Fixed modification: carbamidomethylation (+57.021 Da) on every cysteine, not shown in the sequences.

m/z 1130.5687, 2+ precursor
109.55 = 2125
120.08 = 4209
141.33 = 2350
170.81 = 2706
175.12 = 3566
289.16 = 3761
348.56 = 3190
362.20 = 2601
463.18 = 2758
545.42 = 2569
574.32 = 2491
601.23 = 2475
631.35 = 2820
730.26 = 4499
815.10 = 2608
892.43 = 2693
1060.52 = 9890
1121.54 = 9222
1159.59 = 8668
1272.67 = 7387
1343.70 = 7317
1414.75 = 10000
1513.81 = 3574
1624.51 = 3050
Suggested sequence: QNLDM[+15.9949]EVAALVNDTVGTLAGGR
Conf.: 0.90
PTMs: oxidation on M5
Elemental formula: C93H158N28O35S
Calculated monoisotopic mass: 2259.1165 Da
Error: +2.8 ppm
Backbone bonds with an ion: 10 of 21
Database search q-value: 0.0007
Neutral mass: 2259.123 Da
Stretches of unproven order: Q1-E6, N12-V15, T17-A19
Fragment annotation:
109.55 = 2125 (?)
120.08 = 4209 (?)
141.33 = 2350 (?)
170.81 = 2706 (?)
175.12 = 3566 (y1)
289.16 = 3761 (y3)
348.56 = 3190 (?)
362.20 = 2601 (?)
463.18 = 2758 (?)
545.42 = 2569 (?)
574.32 = 2491 (y6)
601.23 = 2475 (b5-NH3)
631.35 = 2820 (y7)
730.26 = 4499 (b6-NH3)
815.10 = 2608 (?)
892.43 = 2693 (?)
1060.52 = 9890 (y11)
1121.54 = 9222 (parent-H2O^2)
1159.59 = 8668 (y12)
1272.67 = 7387 (y13)
1343.70 = 7317 (y14)
1414.75 = 10000 (y15)
1513.81 = 3574 (y16)
1624.51 = 3050 (?)

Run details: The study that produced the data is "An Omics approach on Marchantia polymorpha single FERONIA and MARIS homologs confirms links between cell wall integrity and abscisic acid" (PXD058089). Taxonomy: Marchantia polymorpha. Sample conditions: run type: fraction series; material: thallus with rhizoids; pooled conditions: Tak-1, Tak-2, Mpfer-1, Mpmri-1; extract: strong cation exchange fractionation; fraction: SCX fraction 7. Digested with trypsin. Setup: Q Exactive Plus, HCD.